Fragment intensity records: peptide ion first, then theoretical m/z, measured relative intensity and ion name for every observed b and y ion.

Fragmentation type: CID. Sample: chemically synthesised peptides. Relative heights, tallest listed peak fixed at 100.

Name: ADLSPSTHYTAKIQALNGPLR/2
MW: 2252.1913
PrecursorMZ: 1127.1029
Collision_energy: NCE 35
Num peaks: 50
385.256 1 y3
387.187 1 b4
442.277 3 y4
484.240 1 b5
537.249 1 b10++
556.320 4 y5
571.272 1 b6
636.815 1 b12++
641.385 1 y12++
669.404 5 y6
672.320 1 b7
693.357 1 b13++
740.441 9 y7
757.386 1 b14++
791.447 9 y14++
792.904 1 b15++
809.379 5 b8
841.970 5 y15++
849.446 1 b16++
868.500 18 y8
885.487 2 y16++
906.468 1 b17++
934.013 51 y17++
934.979 4 b18++
972.442 10 b9
977.529 11 y18++
981.584 22 y9
983.505 1 b19++
1034.071 100 y19++
1040.047 1 b20++
1073.490 6 b10
1091.584 3 y20++
1109.679 25 y10
1144.527 3 b11
1180.716 15 y11
1272.622 6 b12
1281.764 27 y12
1385.706 2 b13
1444.827 25 y13
1513.765 4 b14
1581.886 10 y14
1584.802 2 b15
1682.934 2 y15
1697.886 3 b16
1769.966 1 y16
1811.929 2 b17
1867.018 4 y17
1868.950 1 b18
1954.051 1 y18
1966.003 1 b19

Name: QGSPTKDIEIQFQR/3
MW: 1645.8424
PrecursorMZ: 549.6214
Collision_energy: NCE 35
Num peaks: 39
175.119 5 y1
186.087 3 b2
225.627 3 y3++
273.119 4 b3
289.656 8 y4++
300.161 1 b6++
303.178 15 y2
346.198 21 y5++
370.172 1 b4
410.719 4 y6++
414.217 3 b8++
450.246 86 y3
467.261 6 y7++
471.220 7 b5
478.738 17 b9++
524.775 4 y8++
535.280 19 b10++
578.305 100 y4
588.822 2 y9++
599.309 31 b11++
599.315 31 b6
639.346 3 y10++
672.843 6 b12++
687.872 28 y11++
691.389 62 y5
714.342 7 b7
731.388 22 y12++
736.873 11 b13++
759.899 4 y13++
820.431 33 y6
827.426 4 b8
933.515 8 y7
956.468 15 b9
1048.542 5 y8
1069.552 2 b10
1176.637 1 y9
1197.611 1 b11
1344.679 1 b12
1374.738 1 y11

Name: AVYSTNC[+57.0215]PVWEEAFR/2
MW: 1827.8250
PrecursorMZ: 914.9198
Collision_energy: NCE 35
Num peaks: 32
322.187 7 y2
334.176 2 b3
393.224 9 y3
421.208 3 b4
468.732 1 y7++
517.259 1 y8++
522.256 19 b5
522.267 19 y4
597.274 3 y9++
636.299 9 b6
651.310 34 y5
654.296 8 y10++
704.819 4 y11++
748.335 26 y12++
796.329 19 b7
829.867 96 y13++
837.389 48 y6
879.401 7 y14++
893.382 6 b8
936.457 2 y7
992.451 14 b9
1033.510 100 y8
1178.530 15 b10
1193.541 45 y9
1307.573 42 b11
1307.584 42 y10
1408.631 14 y11
1436.615 8 b12
1495.663 14 y12
1507.652 7 b13
1654.721 5 b14
1658.727 1 y13

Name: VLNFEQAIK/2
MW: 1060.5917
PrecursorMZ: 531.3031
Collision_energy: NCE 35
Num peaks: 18
213.160 19 b2
230.150 1 y4++
260.197 3 y2
327.203 8 b3
331.234 3 y3
368.205 1 y6++
425.227 7 y7++
459.293 5 y4
474.271 5 b4
481.769 8 y8++
588.335 14 y5
603.314 2 b5
731.372 2 b6
735.404 22 y6
802.409 4 b7
849.446 100 y7
915.493 17 b8
962.531 4 y8

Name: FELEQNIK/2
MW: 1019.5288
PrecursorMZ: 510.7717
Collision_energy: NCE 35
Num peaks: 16
147.113 1 y1
260.197 1 y2
277.118 47 b2
316.174 1 y5++
372.716 4 y6++
374.240 3 y3
390.202 8 b3
437.237 1 y7++
502.298 13 y4
519.245 2 b4
631.341 21 y5
647.304 1 b5
744.425 100 y6
761.346 1 b6
873.468 4 y7
874.430 5 b7

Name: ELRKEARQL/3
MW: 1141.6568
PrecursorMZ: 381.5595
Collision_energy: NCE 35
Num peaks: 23
132.102 7 y1
200.121 1 b3++
208.634 1 y3++
243.134 6 b2
244.153 2 y4++
260.160 1 y2
264.169 4 b4++
308.674 5 y5++
328.690 18 b5++
364.208 23 b6++
372.722 1 y6++
399.235 4 b3
416.262 15 y3
442.259 13 b7++
450.772 40 y7++
487.299 60 y4
506.288 100 b8++
507.314 50 y8++
527.330 11 b4
616.341 14 y5
656.373 1 b5
727.410 1 b6
744.436 1 y6

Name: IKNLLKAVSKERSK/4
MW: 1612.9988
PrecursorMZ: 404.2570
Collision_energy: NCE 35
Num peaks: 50
130.753 1 y3+++
147.113 1 y1
195.627 1 y3++
216.466 1 y5+++
234.145 1 y2
235.160 1 b4++
242.186 4 b2
260.148 2 y4++
261.181 1 b7+++
291.702 1 b5++
294.204 1 b8+++
302.179 2 y8+++
324.195 1 y5++
344.877 4 y9+++
355.750 2 b6++
356.229 2 b3
365.913 1 b10+++
367.711 8 y6++
382.572 2 y10+++
390.246 3 y3
391.268 5 b7++
408.927 1 b11+++
417.246 5 y7++
420.266 2 y11+++
440.803 3 b8++
452.764 60 y8++
458.281 48 y12+++
460.961 2 b12+++
469.313 5 b4
484.319 3 b9++
500.979 100 y13+++
516.812 21 y9++
519.289 6 y4
548.366 3 b10++
573.354 6 y10++
582.397 4 b5
612.887 1 b11++
629.896 3 y11++
647.383 1 y5
686.917 12 y12++
690.938 1 b12++
710.492 1 b6
734.416 3 y6
734.454 3 b13++
781.529 1 b7
833.484 1 y7
880.598 1 b8
904.521 1 y8
967.630 1 b9
1032.616 1 y9

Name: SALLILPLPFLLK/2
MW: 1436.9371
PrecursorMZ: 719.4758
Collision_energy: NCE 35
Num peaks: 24
260.197 1 y2
272.160 5 b3
373.281 1 y3
385.245 13 b4
414.273 1 y7++
498.329 28 b5
520.349 1 y4
527.357 1 y9++
583.899 7 y10++
611.413 52 b6
617.402 5 y5
640.441 3 y11++
708.465 1 b7
730.486 1 y6
821.549 4 b8
827.539 100 y7
918.602 1 b9
940.623 52 y8
1053.707 22 y9
1065.671 1 b10
1166.791 3 y10
1178.755 2 b11
1279.875 1 y11
1291.839 3 b12

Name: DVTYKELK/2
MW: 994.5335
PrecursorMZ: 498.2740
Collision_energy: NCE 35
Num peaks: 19
147.113 5 y1
215.103 15 b2
259.171 1 y4++
260.197 24 y2
304.158 1 b5++
316.150 8 b3
340.703 2 y5++
389.239 32 y3
391.226 96 y6++
425.221 1 b7++
440.761 58 y7++
479.214 7 b4
517.334 15 y4
607.309 6 b5
680.398 33 y5
736.351 38 b6
781.445 100 y6
849.435 25 b7
880.514 1 y7